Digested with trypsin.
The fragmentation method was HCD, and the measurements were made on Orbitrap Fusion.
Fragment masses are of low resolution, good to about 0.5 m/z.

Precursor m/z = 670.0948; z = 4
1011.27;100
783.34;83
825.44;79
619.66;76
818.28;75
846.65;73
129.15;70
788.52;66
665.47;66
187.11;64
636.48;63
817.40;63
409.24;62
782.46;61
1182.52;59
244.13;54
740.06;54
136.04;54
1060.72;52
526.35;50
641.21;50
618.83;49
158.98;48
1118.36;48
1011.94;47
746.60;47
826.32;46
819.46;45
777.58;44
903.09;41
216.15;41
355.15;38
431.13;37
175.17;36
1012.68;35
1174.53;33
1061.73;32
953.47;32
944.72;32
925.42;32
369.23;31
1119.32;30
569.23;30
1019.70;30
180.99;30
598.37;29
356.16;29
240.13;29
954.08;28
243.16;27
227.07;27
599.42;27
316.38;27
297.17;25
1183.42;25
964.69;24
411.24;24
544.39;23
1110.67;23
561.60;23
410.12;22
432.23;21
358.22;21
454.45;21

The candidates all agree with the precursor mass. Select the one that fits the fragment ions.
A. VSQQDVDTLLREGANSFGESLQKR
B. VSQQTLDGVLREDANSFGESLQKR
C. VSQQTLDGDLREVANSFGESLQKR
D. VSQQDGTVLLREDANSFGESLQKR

A, which is VSQQDVDTLLREGANSFGESLQKR. b and y ions that find a matching peak: 21 for A, 19 for B, 19 for C and 16 for D.

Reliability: 0.99
Fragment ions: 175.17 [y1]; 431.13 [y3]; 544.39 [y4]; 316.38 [y5^2]; 817.40 [y7]; 964.69 [y8]; 846.65 [y15^2]; 903.09 [y16^2]; 953.47 [y17^2]; 1011.27 [y18^2]; 1060.72 [y19^2]; 1118.36 [y20^2]; 1182.52 [y21^2]; 788.52 [y21^3]; 187.11 [b2]; 297.17 [b3-18]; 158.98 [a2]; 526.35 [y4-18 or y9^2]